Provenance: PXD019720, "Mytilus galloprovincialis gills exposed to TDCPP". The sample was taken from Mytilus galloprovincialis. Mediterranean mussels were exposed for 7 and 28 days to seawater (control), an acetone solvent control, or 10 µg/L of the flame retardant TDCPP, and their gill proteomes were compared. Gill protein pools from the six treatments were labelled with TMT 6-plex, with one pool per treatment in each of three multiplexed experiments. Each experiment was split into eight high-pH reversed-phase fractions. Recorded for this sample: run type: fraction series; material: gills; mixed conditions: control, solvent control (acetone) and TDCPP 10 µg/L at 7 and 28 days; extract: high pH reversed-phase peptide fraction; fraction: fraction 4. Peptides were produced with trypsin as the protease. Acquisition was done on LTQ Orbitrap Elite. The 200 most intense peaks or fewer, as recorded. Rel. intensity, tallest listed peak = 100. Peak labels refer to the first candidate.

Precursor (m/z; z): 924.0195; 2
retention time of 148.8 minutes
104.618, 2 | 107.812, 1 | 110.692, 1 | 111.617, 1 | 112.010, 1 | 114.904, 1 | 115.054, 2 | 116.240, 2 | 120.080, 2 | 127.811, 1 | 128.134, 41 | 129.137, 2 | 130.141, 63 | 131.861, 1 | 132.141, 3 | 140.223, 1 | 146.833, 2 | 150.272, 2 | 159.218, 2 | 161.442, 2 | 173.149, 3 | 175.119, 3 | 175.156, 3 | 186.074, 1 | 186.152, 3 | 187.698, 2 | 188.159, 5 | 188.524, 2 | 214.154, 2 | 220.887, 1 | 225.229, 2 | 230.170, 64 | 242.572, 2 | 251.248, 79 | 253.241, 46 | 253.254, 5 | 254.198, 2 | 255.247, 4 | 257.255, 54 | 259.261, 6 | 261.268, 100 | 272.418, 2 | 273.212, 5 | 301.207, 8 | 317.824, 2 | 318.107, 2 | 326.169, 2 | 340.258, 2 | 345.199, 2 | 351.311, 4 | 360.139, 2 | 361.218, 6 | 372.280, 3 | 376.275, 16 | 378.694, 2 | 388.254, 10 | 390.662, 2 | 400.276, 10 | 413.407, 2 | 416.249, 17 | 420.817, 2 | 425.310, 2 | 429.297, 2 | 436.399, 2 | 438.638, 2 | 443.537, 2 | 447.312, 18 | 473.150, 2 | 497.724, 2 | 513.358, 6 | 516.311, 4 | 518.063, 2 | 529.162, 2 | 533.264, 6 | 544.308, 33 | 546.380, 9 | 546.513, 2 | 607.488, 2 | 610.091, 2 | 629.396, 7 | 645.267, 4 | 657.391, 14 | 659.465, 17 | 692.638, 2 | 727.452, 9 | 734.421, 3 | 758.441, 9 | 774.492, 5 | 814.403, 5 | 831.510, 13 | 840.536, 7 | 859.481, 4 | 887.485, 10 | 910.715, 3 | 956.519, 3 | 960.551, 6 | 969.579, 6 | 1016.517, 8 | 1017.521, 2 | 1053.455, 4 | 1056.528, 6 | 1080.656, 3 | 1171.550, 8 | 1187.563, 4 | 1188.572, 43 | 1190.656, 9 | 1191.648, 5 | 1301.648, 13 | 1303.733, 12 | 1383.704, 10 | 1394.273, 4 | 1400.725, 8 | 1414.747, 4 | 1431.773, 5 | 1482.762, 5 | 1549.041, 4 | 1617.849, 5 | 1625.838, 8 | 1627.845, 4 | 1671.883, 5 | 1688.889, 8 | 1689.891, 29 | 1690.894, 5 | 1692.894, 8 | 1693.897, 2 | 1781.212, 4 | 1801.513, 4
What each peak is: intact tag at 230.170, reporter ion at 130.141, b8 at 1188.572, reporter ion at 128.134, b2 at 544.308, y2 at 447.312, b1 at 416.249, y4 at 659.465, y1 at 376.275, b3 at 657.391, b9 at 1301.648, y6 at 831.510, y10 at 1303.733, b10-NH3 at 1383.704, a1 at 388.254, b5 at 887.485, y9 at 1190.656, y3 at 546.380, b4 at 758.441, b8-NH3 at 1171.550, b10 at 1400.725, b6 at 1016.517, a3 at 629.396, b7-NH3 at 1056.528, y7 at 960.551, y11 at 1431.773, y5 at 774.492, y11-NH3 at 1414.747, a2 at 516.311, a5 at 859.481, internal-TEE at 360.139, reporter ion at 129.137, b6 13C at 1017.521
Suggested sequence: [TMT6plex]-WQLTEEGDIVAK[TMT6plex]
Conf.: 99%
PTMs: a TMT 6/10/11-plex tag on the N-terminus and a TMT 6/10/11-plex tag on K12; Chemical formula: C78[13C]8H137N17[15N]2O25; Theoretical neutral mass: 1846.0242 Da; Species: Mytilus galloprovincialis; Measured neutral mass: 1846.024 Da